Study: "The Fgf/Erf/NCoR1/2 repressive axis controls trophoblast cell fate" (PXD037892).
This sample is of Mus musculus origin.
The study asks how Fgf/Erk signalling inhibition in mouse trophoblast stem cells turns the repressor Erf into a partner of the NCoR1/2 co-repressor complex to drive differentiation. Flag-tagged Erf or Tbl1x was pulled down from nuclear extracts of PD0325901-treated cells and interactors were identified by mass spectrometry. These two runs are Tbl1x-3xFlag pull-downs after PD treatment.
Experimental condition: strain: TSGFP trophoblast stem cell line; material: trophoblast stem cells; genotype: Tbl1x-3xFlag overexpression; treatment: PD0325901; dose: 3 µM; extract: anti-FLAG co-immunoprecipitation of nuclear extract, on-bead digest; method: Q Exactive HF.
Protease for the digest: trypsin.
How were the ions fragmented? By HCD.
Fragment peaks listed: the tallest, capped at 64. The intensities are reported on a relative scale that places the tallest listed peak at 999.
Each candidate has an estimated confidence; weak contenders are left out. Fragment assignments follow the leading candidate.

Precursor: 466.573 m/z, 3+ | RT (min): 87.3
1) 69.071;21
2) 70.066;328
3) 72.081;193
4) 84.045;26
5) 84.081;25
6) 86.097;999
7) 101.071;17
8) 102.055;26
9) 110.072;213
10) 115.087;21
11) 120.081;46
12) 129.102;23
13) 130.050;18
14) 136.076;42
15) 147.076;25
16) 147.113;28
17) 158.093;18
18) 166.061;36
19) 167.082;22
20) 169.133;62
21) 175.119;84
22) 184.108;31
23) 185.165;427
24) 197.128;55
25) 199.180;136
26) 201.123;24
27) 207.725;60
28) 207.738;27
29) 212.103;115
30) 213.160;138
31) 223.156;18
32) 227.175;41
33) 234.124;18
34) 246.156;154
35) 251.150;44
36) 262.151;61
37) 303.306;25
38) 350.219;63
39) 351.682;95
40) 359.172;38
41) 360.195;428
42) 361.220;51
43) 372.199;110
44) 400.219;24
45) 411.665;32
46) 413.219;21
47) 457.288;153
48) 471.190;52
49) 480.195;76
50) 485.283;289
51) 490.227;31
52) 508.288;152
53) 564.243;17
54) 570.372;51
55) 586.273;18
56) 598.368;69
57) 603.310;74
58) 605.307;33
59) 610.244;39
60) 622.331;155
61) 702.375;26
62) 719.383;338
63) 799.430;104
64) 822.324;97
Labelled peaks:
y1	175.119
y2	246.156
y5	610.244
y7	822.324
y7++	411.665
y8++	480.195
y10++	586.273
b2	227.175
y1-NH3	158.093
y8-H2O++	471.190
a2	199.180
VIH internal	350.219
Imm-P	70.066
Imm-V	72.081
Imm-Q-NH3	84.045
Imm-L/I	86.097
Imm-Q	101.071
Imm-H	110.072
Top hit: LLVIHPDC[Methylthio]QSAR
Confidence in the match: high
Mods: methylthio (MMTS) blocking on C8
Share of listed intensity explained: 41%
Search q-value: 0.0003
Source protein: E3 ubiquitin-protein ligase TRIM71 (Trim71, Q1PSW8)
Species: Mus musculus
Measured neutral mass: 1396.697 Da
Likely co-fragmented peptide: RTNIIPVLEDAR, 3+, precursor 466.27. Ions: b3 372.199, b4 485.283, y4 490.227, b5 598.368, y5 603.310, y6 702.375, y7 799.430